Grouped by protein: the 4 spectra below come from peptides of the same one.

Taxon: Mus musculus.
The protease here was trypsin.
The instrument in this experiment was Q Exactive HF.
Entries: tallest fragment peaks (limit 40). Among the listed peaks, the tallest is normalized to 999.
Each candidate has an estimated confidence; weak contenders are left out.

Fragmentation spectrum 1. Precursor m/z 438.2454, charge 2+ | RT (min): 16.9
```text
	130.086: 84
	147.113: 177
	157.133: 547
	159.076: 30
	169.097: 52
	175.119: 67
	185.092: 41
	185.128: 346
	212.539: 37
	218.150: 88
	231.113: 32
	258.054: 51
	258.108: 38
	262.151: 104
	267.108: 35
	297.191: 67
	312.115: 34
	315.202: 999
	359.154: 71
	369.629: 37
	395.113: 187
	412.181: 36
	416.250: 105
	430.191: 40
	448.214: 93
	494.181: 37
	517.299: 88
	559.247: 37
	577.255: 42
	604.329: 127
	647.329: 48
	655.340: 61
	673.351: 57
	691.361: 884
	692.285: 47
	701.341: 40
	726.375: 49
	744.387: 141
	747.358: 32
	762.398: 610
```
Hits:
1. IASSTTPAK: 99%
Marked peaks: 315.202 is y3, 691.361 is y7, 762.398 is y8, 157.133 is a2, 185.128 is b2, 147.113 is y1, 744.387 is y8-H2O, 604.329 is y6, 416.250 is y4, 218.150 is y2, 517.299 is y5, 130.086 is y1-NH3, 297.191 is y3-H2O, 673.351 is y7-H2O, 169.097 is internal-PA, 159.076 is internal-AS

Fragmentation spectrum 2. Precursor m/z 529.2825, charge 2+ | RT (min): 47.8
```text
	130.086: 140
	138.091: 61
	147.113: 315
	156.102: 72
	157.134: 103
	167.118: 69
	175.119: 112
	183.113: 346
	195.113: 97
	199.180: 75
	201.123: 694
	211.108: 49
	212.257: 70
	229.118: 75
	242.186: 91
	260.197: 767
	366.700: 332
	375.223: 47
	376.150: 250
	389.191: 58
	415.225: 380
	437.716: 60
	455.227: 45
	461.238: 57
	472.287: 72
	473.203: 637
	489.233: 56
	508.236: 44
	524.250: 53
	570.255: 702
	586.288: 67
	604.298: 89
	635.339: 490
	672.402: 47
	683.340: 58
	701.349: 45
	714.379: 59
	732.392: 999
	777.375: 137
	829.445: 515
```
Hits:
1. EVPPPYDIK: 99%
Marked peaks: 732.392 is y6, 260.197 is y2, 570.255 is internal-PPPYD, 201.123 is a2, 473.203 is internal-PPYD, 829.445 is y7, 635.339 is y5, 415.225 is y7++, 366.700 is y6++, 147.113 is y1, 376.150 is internal-PYD, 130.086 is y1-NH3, 195.113 is internal-PP, 242.186 is y2-H2O, 229.118 is b2, 167.118 is internal-PP-CO, 586.288 is internal-PPYDI, 714.379 is y6-H2O, 683.340 is b6, 489.233 is internal-PYDI, 211.108 is b2-H2O, 375.223 is y3, 455.227 is internal-PPPY

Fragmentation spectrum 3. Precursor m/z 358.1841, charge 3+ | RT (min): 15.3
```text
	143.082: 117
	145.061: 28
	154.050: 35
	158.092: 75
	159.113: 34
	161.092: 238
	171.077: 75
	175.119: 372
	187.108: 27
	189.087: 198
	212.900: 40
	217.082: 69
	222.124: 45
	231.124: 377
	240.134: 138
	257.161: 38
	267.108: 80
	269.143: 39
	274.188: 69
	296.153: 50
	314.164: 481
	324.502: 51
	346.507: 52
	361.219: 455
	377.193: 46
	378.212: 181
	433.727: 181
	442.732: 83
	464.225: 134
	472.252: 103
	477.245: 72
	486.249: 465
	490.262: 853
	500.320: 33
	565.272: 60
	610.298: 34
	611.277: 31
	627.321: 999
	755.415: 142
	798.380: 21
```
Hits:
1. TSEKHESVR: 99%
Marked peaks: 627.321 is y5, 490.262 is y4, 314.164 is y5++, 486.249 is y8++, 361.219 is y3, 175.119 is y1, 161.092 is a2, 189.087 is b2, 378.212 is y6++, 433.727 is y7-H2O++, 755.415 is y6, 472.252 is y4-H2O, 442.732 is y7++, 267.108 is internal-HE, 171.077 is b2-H2O, 158.092 is y1-NH3, 477.245 is y8-H2O++, 274.188 is y2, 217.082 is internal-SE, 565.272 is b5-H2O, 324.502 is y8+++, 257.161 is y2-NH3, 159.113 is internal-SV-CO, 610.298 is y5-NH3, 187.108 is internal-SV

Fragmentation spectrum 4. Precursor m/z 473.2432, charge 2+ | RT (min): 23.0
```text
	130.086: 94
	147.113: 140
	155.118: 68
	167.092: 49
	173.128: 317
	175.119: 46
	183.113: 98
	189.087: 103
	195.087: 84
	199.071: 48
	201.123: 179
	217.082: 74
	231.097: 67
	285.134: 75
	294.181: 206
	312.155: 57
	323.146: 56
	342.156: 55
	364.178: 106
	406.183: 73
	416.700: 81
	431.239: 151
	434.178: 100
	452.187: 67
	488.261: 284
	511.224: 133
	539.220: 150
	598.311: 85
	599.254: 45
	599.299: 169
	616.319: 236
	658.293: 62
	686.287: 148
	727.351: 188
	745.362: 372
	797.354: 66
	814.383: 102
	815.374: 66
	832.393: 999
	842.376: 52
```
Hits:
1. LSEQGHFK: 99%
Marked peaks: 832.393 is y7, 745.362 is y6, 173.128 is a2, 488.261 is y4, 616.319 is y5, 294.181 is y2, 727.351 is y6-H2O, 201.123 is b2, 599.299 is y5-NH3, 431.239 is y3, 147.113 is y1, 364.178 is y6-H2O++, 189.087 is internal-SE-CO, 814.383 is y7-H2O, 183.113 is b2-H2O, 130.086 is y1-NH3, 195.087 is internal-GH, 416.700 is y7++, 285.134 is internal-HF, 217.082 is internal-SE, 452.187 is internal-EQGH, 815.374 is y7-NH3, 312.155 is b3-H2O, 323.146 is internal-QGH, 342.156 is internal-GHF, 167.092 is internal-GH-CO, 199.071 is internal-SE-H2O

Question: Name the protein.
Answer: E3 ubiquitin-protein ligase RBBP6 (Rbbp6, P97868).